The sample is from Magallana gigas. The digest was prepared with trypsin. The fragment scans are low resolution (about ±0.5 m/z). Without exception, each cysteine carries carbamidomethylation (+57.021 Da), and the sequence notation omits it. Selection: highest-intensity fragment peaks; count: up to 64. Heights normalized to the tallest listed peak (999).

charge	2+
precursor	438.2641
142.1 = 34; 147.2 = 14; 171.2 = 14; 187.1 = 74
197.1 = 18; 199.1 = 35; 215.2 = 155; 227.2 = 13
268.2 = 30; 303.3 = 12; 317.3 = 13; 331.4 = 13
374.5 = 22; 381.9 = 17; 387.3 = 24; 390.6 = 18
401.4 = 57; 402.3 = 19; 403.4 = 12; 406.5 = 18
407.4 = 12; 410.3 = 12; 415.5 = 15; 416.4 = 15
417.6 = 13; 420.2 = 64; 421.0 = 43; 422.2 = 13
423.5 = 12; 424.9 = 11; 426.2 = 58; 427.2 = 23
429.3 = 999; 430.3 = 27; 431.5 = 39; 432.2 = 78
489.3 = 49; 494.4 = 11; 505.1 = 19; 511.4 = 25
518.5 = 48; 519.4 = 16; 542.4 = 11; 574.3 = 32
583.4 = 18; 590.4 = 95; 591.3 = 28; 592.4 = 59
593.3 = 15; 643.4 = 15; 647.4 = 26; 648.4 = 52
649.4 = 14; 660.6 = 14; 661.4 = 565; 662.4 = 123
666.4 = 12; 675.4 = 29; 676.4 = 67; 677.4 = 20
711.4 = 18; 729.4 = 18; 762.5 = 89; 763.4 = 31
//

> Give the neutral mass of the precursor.
First m/z − 1.00728, then × 2: 874.514 Da.

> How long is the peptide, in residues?
A total of 9 residues.

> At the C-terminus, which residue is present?
Lysine (K)

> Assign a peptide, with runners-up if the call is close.
ITATGTALK, 99%

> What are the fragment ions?
y4 432.2
y5 489.3
y6 590.4
y7 661.4
y8 762.5
b2 215.2
b4 387.3
b3-18 268.2
b5-18 426.2
a2 187.1
precursor-18(2+) 429.3
b5-18+i 427.2
y6+i 591.3
y7+i 662.4
y8+i 763.4

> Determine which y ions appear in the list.
y4, y5, y6, y7 and y8.

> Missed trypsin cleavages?
There are none.

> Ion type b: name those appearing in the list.
b2 and b4.